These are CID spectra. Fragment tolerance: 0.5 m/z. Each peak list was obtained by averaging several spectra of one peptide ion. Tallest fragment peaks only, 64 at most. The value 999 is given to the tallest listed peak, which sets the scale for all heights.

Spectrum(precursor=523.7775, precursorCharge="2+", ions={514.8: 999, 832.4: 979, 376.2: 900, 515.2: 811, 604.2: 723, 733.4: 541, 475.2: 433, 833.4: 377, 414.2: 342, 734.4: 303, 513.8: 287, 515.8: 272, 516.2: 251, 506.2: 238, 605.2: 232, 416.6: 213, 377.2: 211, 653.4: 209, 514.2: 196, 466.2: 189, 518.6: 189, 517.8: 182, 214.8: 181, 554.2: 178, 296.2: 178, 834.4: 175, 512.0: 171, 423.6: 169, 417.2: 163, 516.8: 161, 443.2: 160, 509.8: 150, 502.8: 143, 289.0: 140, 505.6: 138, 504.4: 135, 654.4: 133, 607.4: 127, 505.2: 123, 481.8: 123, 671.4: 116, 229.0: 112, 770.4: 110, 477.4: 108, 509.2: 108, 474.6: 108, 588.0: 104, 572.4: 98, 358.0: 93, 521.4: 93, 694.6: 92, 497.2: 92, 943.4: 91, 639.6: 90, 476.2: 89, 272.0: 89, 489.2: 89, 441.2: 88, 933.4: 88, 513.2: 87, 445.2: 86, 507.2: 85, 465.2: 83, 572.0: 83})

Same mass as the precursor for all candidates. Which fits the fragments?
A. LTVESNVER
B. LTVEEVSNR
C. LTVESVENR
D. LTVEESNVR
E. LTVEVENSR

Selected: B, LTVEEVSNR. Series b and y, matched ions: 8 for A, 12 for B, 9 for C, 9 for D and 10 for E.

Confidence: confident, 99%
Matched peaks: 289.0 is y2 | 296.2 is b3-H2O | 376.2 is y3 | 377.2 is y3 iso1 | 443.2 is b4 | 475.2 is y4 | 476.2 is y4 iso1 | 514.8 is prec-H2O²⁺ | 554.2 is b5-H2O | 572.4 is b5 | 604.2 is y5 | 605.2 is y5 iso1 | 653.4 is b6-H2O | 671.4 is b6 | 733.4 is y6 | 734.4 is y6 iso1 | 832.4 is y7 | 833.4 is y7 iso1 | 933.4 is y8